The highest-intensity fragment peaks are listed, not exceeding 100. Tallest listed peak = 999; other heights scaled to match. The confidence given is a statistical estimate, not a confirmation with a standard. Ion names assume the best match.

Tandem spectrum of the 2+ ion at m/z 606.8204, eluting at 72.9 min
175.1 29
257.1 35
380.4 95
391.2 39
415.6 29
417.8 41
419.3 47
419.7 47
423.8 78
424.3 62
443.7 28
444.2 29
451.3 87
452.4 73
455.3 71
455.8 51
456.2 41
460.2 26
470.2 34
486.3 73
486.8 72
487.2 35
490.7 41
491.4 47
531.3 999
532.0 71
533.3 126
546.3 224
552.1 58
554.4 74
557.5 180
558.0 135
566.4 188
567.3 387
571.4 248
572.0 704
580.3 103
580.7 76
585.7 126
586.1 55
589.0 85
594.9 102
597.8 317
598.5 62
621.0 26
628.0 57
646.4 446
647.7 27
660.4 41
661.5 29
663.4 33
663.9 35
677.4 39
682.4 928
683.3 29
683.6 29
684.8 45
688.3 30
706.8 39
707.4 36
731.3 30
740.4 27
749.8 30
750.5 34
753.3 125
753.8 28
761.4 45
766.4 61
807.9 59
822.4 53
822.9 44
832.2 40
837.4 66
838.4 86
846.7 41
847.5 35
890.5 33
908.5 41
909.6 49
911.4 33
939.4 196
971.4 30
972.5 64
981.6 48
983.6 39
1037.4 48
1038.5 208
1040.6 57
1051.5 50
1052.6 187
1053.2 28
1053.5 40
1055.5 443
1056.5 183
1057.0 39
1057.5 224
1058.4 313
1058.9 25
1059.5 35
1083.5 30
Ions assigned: y1 (175.1); y2-NH3 (257.1); a1 (424.3); y3 (460.2); y4 (531.3); b2 (567.3); parent-H2O 2+ (597.8); y5 (646.4); b3 (682.4); b3 M+1 (683.3); b4 (753.3); y6 (761.4); b5 (939.4); b6 (1038.5)
Interpretation: (+304.21)-FDDAWVR (prob. 0.99)
Modifications: a TMTpro tag on the N-terminus
Calculated monoisotopic mass: 1211.6260 Da
Backbone bonds with an ion: 6 of 6
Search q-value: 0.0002
Protein match: Uncharacterized protein (KY5_6550c, A0A291QJ28)
Residues: 167-173
Precursor neutral mass: 1211.626 Da
Order not shown by the fragments: none

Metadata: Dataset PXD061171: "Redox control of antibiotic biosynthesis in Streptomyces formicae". The analysed material came from Streptomyces formicae. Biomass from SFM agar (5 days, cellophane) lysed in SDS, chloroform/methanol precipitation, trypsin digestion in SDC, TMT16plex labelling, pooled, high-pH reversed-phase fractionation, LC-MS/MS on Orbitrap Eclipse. Recorded for this sample: material: whole-cell biomass; medium: SFM agar; time: 5 days growth. The peptides come from proteins digested with trypsin. The instrument in this experiment was Orbitrap Eclipse; ions were fragmented by CID. Expect fragment mass errors of up to 0.5 m/z.